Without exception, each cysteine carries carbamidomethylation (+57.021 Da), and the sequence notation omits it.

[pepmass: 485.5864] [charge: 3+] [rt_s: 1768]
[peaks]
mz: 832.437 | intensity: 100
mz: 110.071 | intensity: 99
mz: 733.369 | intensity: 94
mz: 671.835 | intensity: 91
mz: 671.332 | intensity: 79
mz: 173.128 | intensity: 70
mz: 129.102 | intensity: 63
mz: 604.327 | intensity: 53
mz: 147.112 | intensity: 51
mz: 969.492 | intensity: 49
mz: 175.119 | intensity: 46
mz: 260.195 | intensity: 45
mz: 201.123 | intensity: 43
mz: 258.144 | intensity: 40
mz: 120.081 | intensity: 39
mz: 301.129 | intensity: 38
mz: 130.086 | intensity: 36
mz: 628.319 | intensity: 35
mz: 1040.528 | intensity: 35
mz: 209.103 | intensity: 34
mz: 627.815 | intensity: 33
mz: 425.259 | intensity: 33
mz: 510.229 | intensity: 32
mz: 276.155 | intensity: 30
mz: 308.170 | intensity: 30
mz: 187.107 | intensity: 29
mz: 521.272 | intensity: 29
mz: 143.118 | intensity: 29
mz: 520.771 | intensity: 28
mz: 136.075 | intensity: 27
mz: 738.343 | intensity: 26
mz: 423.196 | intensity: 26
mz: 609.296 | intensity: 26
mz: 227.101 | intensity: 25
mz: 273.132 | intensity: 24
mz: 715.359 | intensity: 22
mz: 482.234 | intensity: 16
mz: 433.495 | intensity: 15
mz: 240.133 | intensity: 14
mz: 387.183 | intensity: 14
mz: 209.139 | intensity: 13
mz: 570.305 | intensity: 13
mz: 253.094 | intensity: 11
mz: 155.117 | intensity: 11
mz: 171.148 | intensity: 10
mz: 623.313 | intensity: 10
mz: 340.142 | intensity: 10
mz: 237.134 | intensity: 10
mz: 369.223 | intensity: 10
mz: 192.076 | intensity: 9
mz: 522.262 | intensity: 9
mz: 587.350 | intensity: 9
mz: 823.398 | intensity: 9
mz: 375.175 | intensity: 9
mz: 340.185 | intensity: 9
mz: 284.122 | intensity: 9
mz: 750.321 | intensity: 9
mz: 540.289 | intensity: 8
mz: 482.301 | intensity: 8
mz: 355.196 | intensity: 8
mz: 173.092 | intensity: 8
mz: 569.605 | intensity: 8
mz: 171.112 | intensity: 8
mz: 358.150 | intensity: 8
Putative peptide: LSDVAHVESLQEK - firm
Modified residues: none
Chemical formula: C62H103N17O23
Error: -2.7 ppm
Explained intensity: 68%
Cleavages seen: 10 of 12
From protein: COUP transcription factor 2 (NR2F2, P24468)
Observed mass: 1453.737 Da
Order not shown by the fragments: S9-Q11
Assigned peaks: imm(H) = 110.071, y1-H2O = 129.102, y1-NH3 = 130.086, int(VA-CO) = 143.118, y1 = 147.112, int(VA) = 171.112, a2 = 173.128, b2 = 201.123, int(AH) = 209.103, int(HV-CO) = 209.139, int(HV) = 237.134, y2-H2O = 258.144, y2 = 276.155, int(VAH) = 308.170, y3-NH3 = 387.183, int(DVAH) = 423.196, y9++ = 520.771, y9++ isotope = 521.272, y10++ = 570.305, y5 = 604.327, b6 = 623.313, y11++ = 627.815, y11++ isotope = 628.319, y12++ = 671.332, y12++ isotope = 671.835, y6-H2O = 715.359, y6 = 733.369, y7 = 832.437, y8 = 969.492, y9 = 1040.528

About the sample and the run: Species: Homo sapiens. The peptide ions were fragmented by HCD.